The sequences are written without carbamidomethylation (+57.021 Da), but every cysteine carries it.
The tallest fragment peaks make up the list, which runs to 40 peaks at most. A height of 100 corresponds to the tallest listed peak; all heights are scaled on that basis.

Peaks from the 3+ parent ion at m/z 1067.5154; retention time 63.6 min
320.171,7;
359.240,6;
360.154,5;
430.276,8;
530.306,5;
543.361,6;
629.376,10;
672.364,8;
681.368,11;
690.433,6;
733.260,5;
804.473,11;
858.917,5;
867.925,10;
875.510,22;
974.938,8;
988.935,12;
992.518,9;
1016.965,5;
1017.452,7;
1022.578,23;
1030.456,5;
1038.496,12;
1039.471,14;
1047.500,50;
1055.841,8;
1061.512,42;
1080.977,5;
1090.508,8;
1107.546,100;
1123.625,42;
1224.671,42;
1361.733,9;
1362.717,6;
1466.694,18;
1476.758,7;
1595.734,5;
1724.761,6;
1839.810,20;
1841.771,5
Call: RYPIVSFEDPFDEEDHTTFANFLAALR (very strong)
Elemental formula: C147H210N36O45 | Monoisotopic mass: 3199.5251 Da | Precursor error: -0.2 ppm | Cleavages seen: 18 of 26 | Measured neutral mass: 3199.524 Da
Explained peaks: 320.171 b2; 359.240 y3; 360.154 int(DPF); 430.276 y4; 530.306 b4; 543.361 y5; 629.376 b5; 672.364 y12-H2O++; 681.368 y12++; 690.433 y6; 804.473 y7; 858.917 y15-H2O++; 867.925 y15++; 875.510 y8; 988.935 b16++; 992.518 b8; 1022.578 y9; 1030.456 b17-H2O++; 1038.496 y18-H2O++; 1047.500 y18++; 1061.512 parent-H2O+++; 1080.977 b18-H2O++; 1107.546 b9; 1123.625 y10; 1224.671 y11; 1361.733 y12; 1466.694 b12; 1476.758 y13; 1595.734 b13; 1839.810 b15

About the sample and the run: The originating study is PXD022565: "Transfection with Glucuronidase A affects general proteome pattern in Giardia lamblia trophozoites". Taxon: Giardia duodenalis assemblage B. Proteolysis was carried out with trypsin. Fragmentation: HCD; instrument: Q Exactive HF.